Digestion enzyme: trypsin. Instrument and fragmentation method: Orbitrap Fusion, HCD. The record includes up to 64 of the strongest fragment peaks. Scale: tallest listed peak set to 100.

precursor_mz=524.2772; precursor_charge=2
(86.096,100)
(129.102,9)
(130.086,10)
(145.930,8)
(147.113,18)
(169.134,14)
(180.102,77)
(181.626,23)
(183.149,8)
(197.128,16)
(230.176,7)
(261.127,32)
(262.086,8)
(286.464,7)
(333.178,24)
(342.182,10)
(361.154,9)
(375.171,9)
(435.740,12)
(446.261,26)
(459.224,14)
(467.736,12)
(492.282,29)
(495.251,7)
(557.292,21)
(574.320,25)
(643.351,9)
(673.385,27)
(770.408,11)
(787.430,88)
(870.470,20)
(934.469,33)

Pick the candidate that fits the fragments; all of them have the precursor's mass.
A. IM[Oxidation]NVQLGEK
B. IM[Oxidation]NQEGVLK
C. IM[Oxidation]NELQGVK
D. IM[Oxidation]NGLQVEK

A, i.e. IM[Oxidation]NVQLGEK.

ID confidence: very strong, 99%
Peak annotations: 86.096 Imm-L/I, 129.102 y1-H2O, 130.086 y1-NH3, 147.113 y1, 197.128 b2-CH4SO, 261.127 b2, 262.086 int. M[Oxidation]N, 333.178 y3, 361.154 int. M[Oxidation]NV, 375.171 b3, 435.740 y8-CH4SO²⁺, 446.261 y4, 459.224 y8-NH3²⁺, 467.736 y8²⁺, 492.282 prec-CH4SO²⁺, 557.292 y5-NH3, 574.320 y5, 673.385 y6, 770.408 y7-NH3, 787.430 y7, 870.470 y8-CH4SO, 934.469 y8